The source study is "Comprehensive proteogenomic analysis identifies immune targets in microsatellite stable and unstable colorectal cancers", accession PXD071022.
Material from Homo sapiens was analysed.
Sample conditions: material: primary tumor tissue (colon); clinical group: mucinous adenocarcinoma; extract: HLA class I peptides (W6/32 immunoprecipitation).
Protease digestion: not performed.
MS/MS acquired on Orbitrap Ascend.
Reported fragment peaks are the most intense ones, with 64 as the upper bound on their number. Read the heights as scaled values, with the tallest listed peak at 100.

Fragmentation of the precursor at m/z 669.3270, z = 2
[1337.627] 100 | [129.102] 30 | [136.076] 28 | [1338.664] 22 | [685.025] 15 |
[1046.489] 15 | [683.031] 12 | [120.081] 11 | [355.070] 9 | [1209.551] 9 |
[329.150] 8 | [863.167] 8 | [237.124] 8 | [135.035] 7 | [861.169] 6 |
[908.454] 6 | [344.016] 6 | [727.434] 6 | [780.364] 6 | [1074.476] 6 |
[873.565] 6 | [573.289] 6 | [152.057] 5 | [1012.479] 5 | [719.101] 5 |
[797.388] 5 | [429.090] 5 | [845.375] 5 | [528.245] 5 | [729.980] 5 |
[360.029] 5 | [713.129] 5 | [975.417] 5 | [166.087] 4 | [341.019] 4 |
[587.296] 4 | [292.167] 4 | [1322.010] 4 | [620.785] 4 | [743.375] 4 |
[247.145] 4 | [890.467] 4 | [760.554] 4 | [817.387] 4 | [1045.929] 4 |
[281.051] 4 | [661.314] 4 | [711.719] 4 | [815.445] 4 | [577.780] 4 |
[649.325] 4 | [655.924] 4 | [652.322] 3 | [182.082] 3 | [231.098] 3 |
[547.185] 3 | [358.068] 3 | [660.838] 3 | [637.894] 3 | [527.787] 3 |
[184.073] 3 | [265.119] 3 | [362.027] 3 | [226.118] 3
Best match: KYLEDMKTYF [near certain]
Formula: C63H92N12O18S | Matched intensity: 20% | Bonds covered: 7 of 9 | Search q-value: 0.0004 | Protein's organism: Homo sapiens | Stretches of unproven order: L3-D5
Labelled peaks:
imm Y: 136.076
y8+: 1046.489
imm F: 120.081
y9+: 1209.551
y2+: 329.150
b7+: 908.454
b6+: 780.364
y1+: 166.087
b2+: 292.167
b9-H2O++: 577.780
b5+: 649.325